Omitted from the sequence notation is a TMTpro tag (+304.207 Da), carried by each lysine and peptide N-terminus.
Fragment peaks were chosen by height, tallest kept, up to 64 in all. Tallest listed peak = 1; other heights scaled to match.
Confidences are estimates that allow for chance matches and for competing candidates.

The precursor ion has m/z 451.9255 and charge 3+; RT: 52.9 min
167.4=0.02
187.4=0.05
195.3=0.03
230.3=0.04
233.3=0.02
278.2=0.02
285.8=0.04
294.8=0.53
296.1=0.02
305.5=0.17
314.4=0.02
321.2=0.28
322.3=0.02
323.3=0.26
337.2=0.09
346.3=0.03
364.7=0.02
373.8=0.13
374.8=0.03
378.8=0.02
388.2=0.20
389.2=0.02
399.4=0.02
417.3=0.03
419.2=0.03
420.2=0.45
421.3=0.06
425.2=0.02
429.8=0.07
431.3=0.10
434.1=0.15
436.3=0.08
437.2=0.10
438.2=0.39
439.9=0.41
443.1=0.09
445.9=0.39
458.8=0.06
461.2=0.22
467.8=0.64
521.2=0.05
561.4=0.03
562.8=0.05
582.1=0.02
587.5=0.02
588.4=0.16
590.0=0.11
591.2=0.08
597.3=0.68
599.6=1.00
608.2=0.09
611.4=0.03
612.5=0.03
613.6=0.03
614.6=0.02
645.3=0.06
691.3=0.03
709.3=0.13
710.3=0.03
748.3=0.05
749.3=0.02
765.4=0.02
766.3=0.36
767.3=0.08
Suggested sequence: DTSTGHK (almost certain)
Modifications: only the fixed ones
Elemental formula: C45[13C]14H98N12[15N]4O19
Calculated monoisotopic mass: 1352.7545 Da
Intensity explained: 43%
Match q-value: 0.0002
From protein: DNA-dependent protein kinase catalytic subunit (PRKDC, P78527)
Taxon: Homo sapiens
Observed mass: 1352.755 Da
Order not shown by the fragments: H6-K7
Interpreted peaks: {"467.8": "y6++", "294.8": "y2++", "420.2": "b1", "445.9": "parent-H2O+++", "766.3": "b5", "323.3": "y3++", "588.4": "y2", "373.8": "y4++", "709.3": "b4", "608.2": "b3", "443.1": "b6-H2O++", "767.3": "b5 isotope", "645.3": "y3", "421.3": "b1 isotope", "748.3": "b5-H2O", "521.2": "b2", "691.3": "b4-H2O", "417.3": "y5++", "710.3": "b4 isotope", "749.3": "b5-H2O isotope"}

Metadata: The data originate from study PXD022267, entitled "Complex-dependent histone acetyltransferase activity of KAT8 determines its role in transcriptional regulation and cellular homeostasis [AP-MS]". Source organism: Homo sapiens. Recorded for this sample: strain: THP-1; material: cells, anti-FLAG immunoprecipitate; treatment: anti-FLAG pull-down; mixed bait: parental, FLAG-KANSL2, FLAG-KANSL3, FLAG-KAT8. The peptides result from digestion with trypsin. These are CID spectra acquired on Orbitrap Fusion Lumos. Fragment tolerance: 0.5 m/z.